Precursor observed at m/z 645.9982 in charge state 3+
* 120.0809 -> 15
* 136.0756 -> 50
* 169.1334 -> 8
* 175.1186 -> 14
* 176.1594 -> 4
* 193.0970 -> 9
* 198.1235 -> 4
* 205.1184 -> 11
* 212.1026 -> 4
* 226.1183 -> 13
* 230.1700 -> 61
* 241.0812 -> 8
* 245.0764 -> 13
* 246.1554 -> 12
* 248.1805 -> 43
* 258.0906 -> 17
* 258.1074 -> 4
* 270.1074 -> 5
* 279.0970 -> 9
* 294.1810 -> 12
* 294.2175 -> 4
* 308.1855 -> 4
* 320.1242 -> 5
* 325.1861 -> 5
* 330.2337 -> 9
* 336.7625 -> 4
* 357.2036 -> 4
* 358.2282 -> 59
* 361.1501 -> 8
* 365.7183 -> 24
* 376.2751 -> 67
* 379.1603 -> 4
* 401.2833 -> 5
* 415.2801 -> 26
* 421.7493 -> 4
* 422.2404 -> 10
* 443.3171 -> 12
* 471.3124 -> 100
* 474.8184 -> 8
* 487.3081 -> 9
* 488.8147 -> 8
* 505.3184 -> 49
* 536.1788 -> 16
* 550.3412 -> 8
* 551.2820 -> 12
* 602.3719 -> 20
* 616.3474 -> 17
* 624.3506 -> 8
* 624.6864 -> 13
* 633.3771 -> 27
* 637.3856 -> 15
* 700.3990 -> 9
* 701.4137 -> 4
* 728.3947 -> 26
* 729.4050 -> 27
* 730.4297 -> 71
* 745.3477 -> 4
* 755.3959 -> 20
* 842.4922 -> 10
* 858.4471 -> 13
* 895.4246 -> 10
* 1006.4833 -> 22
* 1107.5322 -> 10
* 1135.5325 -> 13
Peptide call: [+229.1629]-QLPC[+57.0215]YDEAPQEK[+229.1629] - 0.99
Modified residues: a TMT 6/10/11-plex tag on the N-terminus, carbamidomethylation on C4 and a TMT 6/10/11-plex tag on K12 | Matched intensity: 64% | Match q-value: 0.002 | Protein: Maestro heat-like repeat-containing protein family member 1 (MROH1, Q8NDA8) | Neutral mass: 1934.973 Da | Order not fixed by the main ion series: P3-C4, Y5-D6
Labelled peaks: 136.0756: imm. Y; 198.1235: internal PQ-CO; 226.1183: internal PQ; 230.1700: cleaved tag; 245.0764: internal DE; 258.0906: internal PC[+57.0215]; 258.1074: internal QE; 279.0970: internal YD; 308.1855: y3-H2O 2+; 330.2337: a1; 357.2036: y4-NH3 2+; 358.2282: b1; 365.7183: y4 2+; 376.2751: y1; 443.3171: a2; 471.3124: b2; 487.3081: y2-H2O; 505.3184: y2; 536.1788: internal PC[+57.0215]YD; 616.3474: y3-NH3; 633.3771: y3; 700.3990: a4; 728.3947: b4; 730.4297: y4; 1006.4833: b6; 1107.5322: a7; 1135.5325: b7

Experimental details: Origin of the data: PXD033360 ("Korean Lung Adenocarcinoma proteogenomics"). The specimen is from Homo sapiens. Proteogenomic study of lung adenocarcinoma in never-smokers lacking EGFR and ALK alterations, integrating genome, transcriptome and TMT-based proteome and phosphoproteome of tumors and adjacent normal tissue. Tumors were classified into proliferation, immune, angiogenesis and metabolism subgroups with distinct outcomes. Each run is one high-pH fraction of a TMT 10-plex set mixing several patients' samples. Experimental condition: material: lung tissue; clinical group: never-smoker lung adenocarcinoma without EGFR or ALK alteration; extract: tryptic peptides, high-pH reversed-phase fraction, global proteome; fraction: 3. The sample was digested using trypsin. Acquired on Q Exactive with HCD.